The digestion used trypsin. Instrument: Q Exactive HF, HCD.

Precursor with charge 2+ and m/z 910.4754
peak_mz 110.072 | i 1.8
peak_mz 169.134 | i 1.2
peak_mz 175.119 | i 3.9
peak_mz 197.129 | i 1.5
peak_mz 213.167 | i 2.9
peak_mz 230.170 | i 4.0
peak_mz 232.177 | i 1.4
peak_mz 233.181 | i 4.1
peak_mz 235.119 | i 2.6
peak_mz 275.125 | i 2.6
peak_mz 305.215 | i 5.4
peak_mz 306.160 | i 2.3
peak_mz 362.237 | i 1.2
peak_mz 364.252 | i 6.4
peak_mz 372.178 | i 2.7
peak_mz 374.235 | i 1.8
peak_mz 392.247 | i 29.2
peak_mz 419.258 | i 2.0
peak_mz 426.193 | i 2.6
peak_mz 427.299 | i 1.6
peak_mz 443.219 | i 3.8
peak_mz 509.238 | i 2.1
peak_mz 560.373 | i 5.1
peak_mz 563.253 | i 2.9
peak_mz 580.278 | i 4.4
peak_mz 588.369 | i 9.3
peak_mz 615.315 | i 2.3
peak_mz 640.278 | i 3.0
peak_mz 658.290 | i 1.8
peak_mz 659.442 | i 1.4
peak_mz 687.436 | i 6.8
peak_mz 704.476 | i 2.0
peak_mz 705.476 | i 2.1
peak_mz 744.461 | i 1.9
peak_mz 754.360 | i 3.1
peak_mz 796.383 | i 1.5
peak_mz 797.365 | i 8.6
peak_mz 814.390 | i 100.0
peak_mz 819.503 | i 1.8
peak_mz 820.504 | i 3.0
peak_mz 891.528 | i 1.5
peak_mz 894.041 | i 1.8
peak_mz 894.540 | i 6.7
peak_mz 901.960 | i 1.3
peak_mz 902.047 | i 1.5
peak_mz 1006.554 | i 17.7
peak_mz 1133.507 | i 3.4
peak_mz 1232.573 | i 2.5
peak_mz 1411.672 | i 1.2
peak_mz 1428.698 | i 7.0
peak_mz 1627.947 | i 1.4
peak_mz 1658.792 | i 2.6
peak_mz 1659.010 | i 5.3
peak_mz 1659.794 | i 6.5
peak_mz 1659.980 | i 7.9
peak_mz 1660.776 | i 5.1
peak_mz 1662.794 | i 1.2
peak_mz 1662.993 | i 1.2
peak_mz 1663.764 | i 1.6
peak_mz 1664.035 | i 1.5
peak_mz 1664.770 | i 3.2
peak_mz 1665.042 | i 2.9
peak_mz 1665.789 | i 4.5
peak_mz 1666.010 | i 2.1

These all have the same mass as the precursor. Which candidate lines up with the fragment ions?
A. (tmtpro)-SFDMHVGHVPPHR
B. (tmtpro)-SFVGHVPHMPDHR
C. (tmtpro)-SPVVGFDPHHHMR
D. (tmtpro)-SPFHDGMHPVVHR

Candidate C: (tmtpro)-SPVVGFDPHHHMR. Looking at matched b and y ions, we get 3 for A, 3 for B, 14 for C and 3 for D.

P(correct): 99%
What each peak is:
mz,ion
110.07,imm(H)
169.13,internal-PV-CO
175.12,y1
197.13,internal-PV
235.12,internal-PH
275.13,internal-HH
305.22,whole tag
306.16,y2
364.25,a1
372.18,internal-PHH
392.25,b1
426.19,y3-NH3
443.22,y3
509.24,internal-PHHH
560.37,a3
563.25,y4-NH3
580.28,y4
588.37,b3
615.32,internal-PVVGFD
640.28,internal-PHHHM
659.44,a4
687.44,b4
744.46,b5
797.37,y6-NH3
814.39,y6
891.53,b6
901.96,precursor-NH3 2+
1006.55,b7
1133.51,y9
1232.57,y10
1411.67,y12-NH3
1428.70,y12